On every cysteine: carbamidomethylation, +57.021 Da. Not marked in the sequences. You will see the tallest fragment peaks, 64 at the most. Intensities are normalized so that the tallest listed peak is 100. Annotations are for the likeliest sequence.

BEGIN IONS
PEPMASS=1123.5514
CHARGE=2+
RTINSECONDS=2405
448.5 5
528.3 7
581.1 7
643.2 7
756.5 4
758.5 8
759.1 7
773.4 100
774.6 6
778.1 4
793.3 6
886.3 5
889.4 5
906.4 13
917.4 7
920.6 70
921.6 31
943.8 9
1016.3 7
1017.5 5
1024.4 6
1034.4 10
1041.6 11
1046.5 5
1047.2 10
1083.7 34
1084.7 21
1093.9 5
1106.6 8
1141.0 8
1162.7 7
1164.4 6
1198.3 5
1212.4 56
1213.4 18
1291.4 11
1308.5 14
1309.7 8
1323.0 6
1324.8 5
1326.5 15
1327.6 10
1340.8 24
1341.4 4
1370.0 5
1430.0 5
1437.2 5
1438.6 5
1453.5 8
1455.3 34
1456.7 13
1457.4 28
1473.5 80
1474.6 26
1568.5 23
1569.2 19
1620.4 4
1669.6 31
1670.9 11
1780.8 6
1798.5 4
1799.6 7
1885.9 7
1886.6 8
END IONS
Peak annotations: [(756.5, "y7-NH3"), (773.4, "y7"), (774.6, "y7 M+1"), (793.3, "b7"), (889.4, "b8-NH3"), (906.4, "b8"), (920.6, "y8"), (921.6, "y8 M+1"), (943.8, "y16++"), (1016.3, "b9-H2O"), (1034.4, "b9"), (1083.7, "y9"), (1084.7, "y9 M+1"), (1212.4, "y10"), (1213.4, "y10 M+1"), (1308.5, "b11-H2O"), (1309.7, "b11-H2O M+1"), (1326.5, "b11"), (1327.6, "b11 M+1"), (1340.8, "y11"), (1453.5, "y12"), (1456.7, "b12-NH3"), (1473.5, "b12"), (1474.6, "b12 M+1"), (1568.5, "y13"), (1669.6, "y14"), (1885.9, "y16")]
Candidates, best first: {"FNVSETDLQEYFPLDTTVK": 0.99}
Modified residues: none
Chemical formula: C102H152N22O35
Monoisotopic mass: 2245.0790 Da
Precursor mass error: +4.1 ppm
Intensity explained: 68%
Bond coverage: 9 of 18
Source protein: Thimet oligopeptidase A, putative (Tb07.8P12.250, Q57U35)
Location: 346-364
Organism: Trypanosoma brucei
Measured neutral mass: 2245.088 Da

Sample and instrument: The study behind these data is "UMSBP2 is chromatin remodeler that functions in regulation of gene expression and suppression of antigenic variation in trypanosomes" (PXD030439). Species sampled: Trypanosoma brucei. Cell lysate passed over TbUMSBP2 affinity column; high-salt eluates separated by SDS-PAGE, bands excised and trypsin-digested; peptides analysed by LC-MS/MS on LTQ Orbitrap. Conditions of this sample: material: cell lysate; treatment: affinity pull-down with TbUMSBP2 bait; extract: high-salt eluate, SDS-PAGE gel band, tryptic digest. Enzymatic digestion was performed using trypsin. Peptides were fragmented with CID and the spectra were recorded on LTQ Orbitrap. Fragment masses are of low resolution, good to about 0.5 m/z.